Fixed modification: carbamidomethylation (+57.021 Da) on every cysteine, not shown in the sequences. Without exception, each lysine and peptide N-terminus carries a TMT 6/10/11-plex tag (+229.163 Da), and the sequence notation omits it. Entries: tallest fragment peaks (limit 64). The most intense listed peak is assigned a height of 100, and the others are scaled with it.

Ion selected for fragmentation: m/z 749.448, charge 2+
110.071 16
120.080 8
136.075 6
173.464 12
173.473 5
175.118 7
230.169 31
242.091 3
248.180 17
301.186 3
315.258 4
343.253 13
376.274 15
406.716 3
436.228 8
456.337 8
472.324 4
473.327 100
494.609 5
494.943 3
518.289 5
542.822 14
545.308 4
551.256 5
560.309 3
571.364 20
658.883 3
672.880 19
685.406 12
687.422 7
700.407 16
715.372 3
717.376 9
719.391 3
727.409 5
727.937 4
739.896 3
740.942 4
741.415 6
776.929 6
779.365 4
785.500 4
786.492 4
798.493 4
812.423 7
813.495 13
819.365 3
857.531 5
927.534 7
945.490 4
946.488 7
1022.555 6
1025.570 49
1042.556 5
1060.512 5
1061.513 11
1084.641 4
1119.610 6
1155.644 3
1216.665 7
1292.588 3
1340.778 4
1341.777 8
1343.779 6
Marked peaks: 376.274 y1 +K, 473.327 y2 +P, 685.406 y4 +PD, 798.493 y5 +L, 927.534 y6 +E, 1042.556 y7 +N(+0.98), 1155.644 y8 +I, 343.253 b1 +L, 456.337 b2 +I, 571.364 b3 +N(+0.98), 700.407 b4 +E, 813.495 b5 +L, 1025.570 b7 +PD, 315.258 a1, 785.500 a5, 740.942 parent-NH3^2+, 230.169 intact tag
First choice: LIN(+0.98)ELPDPK - 99%
Mods: deamidation on N3
Molecular formula: C63[13C]8H118N12[15N]2O20
Calculated monoisotopic mass: 1496.8856 Da
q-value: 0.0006
From protein: peptidylprolyl isomerase (CTHT_0030680, G0S447)
Protein positions: 954-962
Taxon: Chaetomium thermophilum
Precursor neutral mass: 1496.881 Da

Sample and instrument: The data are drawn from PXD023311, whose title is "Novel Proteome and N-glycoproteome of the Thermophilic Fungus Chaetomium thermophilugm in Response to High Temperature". Species of origin: Thermochaetoides thermophila. Conditions of this sample: strain: CGMCC 3.17990; material: mycelium; medium: CCM medium; time: 3 days growth; temperature: 30, 50 and 55 °C mixed in one TMT set; fraction: 11. Digestion protease: trypsin. How were the spectra acquired? On Q Exactive Plus, using HCD.